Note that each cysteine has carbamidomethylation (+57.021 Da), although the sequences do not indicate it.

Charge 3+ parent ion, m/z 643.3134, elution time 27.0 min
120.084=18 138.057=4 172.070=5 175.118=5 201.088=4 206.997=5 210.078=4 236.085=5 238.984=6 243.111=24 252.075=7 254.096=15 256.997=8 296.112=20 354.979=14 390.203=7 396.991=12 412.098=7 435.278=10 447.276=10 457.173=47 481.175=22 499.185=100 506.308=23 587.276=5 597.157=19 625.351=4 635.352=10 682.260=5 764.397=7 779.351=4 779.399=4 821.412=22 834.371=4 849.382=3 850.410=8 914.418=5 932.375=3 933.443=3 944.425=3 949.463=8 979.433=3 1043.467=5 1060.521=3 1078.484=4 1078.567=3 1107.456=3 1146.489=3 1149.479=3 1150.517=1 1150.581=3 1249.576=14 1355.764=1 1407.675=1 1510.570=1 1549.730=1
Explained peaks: imm(F) (120.084), b2 (172.070), y1 (175.118), b3 (243.111), internal FIE (390.203), y3 (435.278), y4 (506.308), y5 (635.352), y6 (764.397), y7 (821.412), b8 (850.410), y8 (949.463), b9 (979.433), y9-H2O (1060.521), y12-H2O (1407.675)
Match: NGAFIEFAEQGEEAFLR (0.99)
Modified residues: none
Calculated mass: 1926.9112 Da
Explained intensity: 28%

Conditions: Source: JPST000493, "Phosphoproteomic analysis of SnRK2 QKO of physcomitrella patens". Recorded for this sample: organism: Physcomitrella patens. The peptides result from digestion with trypsin. Mass spectrometer used: TripleTOF 5600.